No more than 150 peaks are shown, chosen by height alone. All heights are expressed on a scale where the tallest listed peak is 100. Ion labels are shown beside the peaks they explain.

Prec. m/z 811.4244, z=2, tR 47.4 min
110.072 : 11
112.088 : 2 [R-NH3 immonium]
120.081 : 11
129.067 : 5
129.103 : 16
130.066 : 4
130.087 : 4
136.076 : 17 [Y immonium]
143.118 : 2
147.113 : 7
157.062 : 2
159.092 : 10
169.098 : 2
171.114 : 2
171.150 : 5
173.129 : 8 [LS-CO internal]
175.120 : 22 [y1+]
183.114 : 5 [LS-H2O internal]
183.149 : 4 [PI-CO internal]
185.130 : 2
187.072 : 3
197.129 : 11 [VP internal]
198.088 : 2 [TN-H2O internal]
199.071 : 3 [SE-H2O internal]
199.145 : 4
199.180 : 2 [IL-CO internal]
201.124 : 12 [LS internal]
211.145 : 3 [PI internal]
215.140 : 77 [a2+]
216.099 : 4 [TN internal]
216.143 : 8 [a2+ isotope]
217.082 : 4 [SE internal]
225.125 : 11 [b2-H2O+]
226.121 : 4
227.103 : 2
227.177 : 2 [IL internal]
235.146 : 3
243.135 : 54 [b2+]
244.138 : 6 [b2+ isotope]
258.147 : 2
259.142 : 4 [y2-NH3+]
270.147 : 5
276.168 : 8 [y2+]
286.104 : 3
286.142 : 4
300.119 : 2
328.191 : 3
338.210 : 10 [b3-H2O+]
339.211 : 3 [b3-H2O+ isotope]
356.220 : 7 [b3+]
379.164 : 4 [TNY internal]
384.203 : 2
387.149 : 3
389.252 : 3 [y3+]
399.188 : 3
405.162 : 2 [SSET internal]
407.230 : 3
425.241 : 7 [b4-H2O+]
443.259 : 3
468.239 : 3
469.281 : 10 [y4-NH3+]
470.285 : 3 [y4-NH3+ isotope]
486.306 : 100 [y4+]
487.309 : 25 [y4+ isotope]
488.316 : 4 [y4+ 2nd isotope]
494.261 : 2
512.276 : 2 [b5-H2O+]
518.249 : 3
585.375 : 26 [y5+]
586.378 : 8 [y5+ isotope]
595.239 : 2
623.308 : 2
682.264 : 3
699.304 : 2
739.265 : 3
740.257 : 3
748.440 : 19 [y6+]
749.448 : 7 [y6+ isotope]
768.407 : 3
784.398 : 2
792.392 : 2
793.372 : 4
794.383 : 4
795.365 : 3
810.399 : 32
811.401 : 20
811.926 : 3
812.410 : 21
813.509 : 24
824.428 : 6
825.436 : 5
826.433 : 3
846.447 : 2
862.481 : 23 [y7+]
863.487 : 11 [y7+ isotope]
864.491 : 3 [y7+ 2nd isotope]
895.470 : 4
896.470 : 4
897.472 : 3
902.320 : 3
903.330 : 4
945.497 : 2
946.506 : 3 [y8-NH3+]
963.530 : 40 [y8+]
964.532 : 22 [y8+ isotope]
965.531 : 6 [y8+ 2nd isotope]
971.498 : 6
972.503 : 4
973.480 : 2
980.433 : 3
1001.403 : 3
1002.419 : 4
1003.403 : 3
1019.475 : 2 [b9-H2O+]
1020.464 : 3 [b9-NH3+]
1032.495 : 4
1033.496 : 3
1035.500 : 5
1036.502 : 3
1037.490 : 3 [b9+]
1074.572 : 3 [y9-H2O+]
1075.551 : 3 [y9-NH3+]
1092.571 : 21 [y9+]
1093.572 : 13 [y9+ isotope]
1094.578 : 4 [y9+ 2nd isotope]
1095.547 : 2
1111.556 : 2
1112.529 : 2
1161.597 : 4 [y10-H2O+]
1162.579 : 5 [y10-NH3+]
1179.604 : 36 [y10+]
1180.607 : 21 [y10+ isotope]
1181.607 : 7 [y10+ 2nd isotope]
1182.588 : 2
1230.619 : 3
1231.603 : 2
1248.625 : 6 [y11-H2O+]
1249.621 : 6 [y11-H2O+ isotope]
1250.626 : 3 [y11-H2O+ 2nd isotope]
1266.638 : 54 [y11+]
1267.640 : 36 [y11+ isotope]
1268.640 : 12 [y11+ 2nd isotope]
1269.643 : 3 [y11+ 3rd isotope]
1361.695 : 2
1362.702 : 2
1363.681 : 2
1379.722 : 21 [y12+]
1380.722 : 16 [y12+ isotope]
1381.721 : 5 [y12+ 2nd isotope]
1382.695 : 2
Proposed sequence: EILSSETNYVPITR
Match probability: 99%
Modifications: none
Calculated mass: 1620.8359 Da
Precursor error: -1.0 ppm
Intensity explained: 71%
Cleavages seen: 12 of 13
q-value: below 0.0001
Measured neutral mass: 1620.834 Da

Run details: Proteolytic enzyme: trypsin. Fragmentation type: HCD.